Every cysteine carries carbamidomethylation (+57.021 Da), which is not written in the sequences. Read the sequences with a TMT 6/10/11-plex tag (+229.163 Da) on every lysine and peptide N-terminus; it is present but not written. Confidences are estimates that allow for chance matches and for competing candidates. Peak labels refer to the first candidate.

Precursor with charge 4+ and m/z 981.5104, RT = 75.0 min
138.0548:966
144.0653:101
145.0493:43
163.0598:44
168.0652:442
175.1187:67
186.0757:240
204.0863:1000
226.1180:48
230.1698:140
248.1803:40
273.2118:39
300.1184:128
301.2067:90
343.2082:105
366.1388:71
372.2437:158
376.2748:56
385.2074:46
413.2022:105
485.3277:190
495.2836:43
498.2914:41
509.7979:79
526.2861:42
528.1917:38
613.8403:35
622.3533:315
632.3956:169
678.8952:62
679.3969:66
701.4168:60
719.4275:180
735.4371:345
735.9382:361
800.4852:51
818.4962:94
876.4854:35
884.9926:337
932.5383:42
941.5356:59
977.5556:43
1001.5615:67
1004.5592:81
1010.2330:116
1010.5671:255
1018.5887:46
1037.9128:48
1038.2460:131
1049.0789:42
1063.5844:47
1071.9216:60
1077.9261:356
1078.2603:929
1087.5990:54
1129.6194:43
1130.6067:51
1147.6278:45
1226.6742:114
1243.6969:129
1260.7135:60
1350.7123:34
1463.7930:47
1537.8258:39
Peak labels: 175.1187 = y1 +R | 343.2082 = y3 +PA | 1018.5887 = y9 | 509.7979 = y9++ | 1243.6969 = y11 +PQ | 622.3533 = y11++ | 678.8952 = y12++ +L | 735.4371 = y13++ +L | 884.9926 = y16++ +PSD | 941.5356 = y17++ +L | 1049.0789 = y20++ +GSA | 301.2067 = b1 +A | 372.2437 = b2 +A | 485.3277 = b3 +L | 632.3956 = b4 +F | 719.4275 = b5 +S | 818.4962 = b6 +V | 932.5383 = b7 +N | 1147.6278 = b10 +GSA | 1260.7135 = b11 +L | 1001.5615 = y9-NH3 | 1226.6742 = y11-NH3 | 613.8403 = y11-NH3++ | 876.4854 = y16-NH3++ | 701.4168 = b5-H2O | 800.4852 = b6-H2O | 1129.6194 = b10-H2O | 1130.6067 = b10-NH3 | 273.2118 = a1 | 138.0548 = oxonium HexNAc fragment | 144.0653 = oxonium HexNAc fragment | 168.0652 = oxonium HexNAc-2H2O | 186.0757 = oxonium HexNAc-H2O | 204.0863 = oxonium HexNAc | 366.1388 = oxonium HexHexNAc | 528.1917 = oxonium Hex2HexNAc | 1010.2330 = Y0+++ | 1077.9261 = Y1+++ | 226.1180 = int. PQ | 300.1184 = int. PSD | 413.2022 = int. LPSD | 526.2861 = int. PSDLL | 230.1698 = tag ion | 679.3969 = y12++ isotope | 735.9382 = y13++ isotope | 1010.5671 = Y0+++ isotope | 1078.2603 = Y1+++ isotope
What it could be: {"AALFSVN[Glycan:HexNAc2Hex3]GSALPSDLLPQPTIAHRPAR selected as M+2": 0.90}
Modifications: an N-glycan of composition HexNAc2Hex3 on N7
Calculated mass: 3919.9993 Da
Observed mass: 3922.012 Da (M+2 peak)

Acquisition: Species sampled: Haliotis discus hannai. Conditions of this sample: run type: fraction series; material: cerebral ganglion; time of day: 00:00 (group D) and 12:00 (group L) mixed in TMT set. Cleavage enzyme: trypsin. How were the spectra acquired? On LTQ FT, using HCD.